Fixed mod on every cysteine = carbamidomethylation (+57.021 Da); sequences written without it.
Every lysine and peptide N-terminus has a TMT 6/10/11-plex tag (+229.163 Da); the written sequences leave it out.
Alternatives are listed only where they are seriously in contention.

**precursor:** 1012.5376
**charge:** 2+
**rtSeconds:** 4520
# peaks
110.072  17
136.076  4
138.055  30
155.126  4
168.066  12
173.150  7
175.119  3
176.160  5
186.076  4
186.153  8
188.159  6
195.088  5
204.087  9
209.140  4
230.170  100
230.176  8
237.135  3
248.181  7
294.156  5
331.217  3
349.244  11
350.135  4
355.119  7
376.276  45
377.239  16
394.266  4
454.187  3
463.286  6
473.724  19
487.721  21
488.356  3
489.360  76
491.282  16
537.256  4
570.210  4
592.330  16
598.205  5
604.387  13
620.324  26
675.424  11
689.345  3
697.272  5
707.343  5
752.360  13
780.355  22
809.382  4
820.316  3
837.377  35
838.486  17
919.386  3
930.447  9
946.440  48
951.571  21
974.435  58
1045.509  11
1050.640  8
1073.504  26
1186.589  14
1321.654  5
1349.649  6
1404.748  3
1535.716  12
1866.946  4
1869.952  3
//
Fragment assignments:
110.07 Imm-H
136.08 Imm-Y
195.09 internal GH
209.14 internal HV-CO
230.17 tag ion
237.14 internal HV
294.16 internal GHV
349.24 a1
350.14 internal YAD
355.12 internal CGH
376.28 y1
377.24 b1
454.19 internal CGHV
463.29 a2
487.72 b6^2+
489.36 y2
491.28 b2
537.26 b7^2+
592.33 a3
604.39 y3
620.32 b3
675.42 y4
752.36 a4
780.36 b4
809.38 a5
837.38 b5
838.49 y5
946.44 a6
951.57 y6
974.44 b6
1045.51 a7
1050.64 y7
1073.50 b7
1186.59 b8
1321.65 a9
1349.65 b9
1404.75 y10
1535.72 b11
Putative peptide: FNECGHVLYADIK, probability 99%
Modified residues: only the fixed ones
Formula: C86[13C]8H144N20[15N]2O25S
Share of listed intensity explained: 80%
Bond coverage: 12 of 12
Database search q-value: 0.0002
Source protein: Heterogeneous nuclear ribonucleoprotein M (HNRNPM, P52272)
Species: Homo sapiens
Measured neutral mass: 2023.061 Da

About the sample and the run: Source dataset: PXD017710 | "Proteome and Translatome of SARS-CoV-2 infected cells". Sample species: Homo sapiens. The proteins had been digested by trypsin. Note that the data were acquired on Q Exactive HF with HCD fragmentation.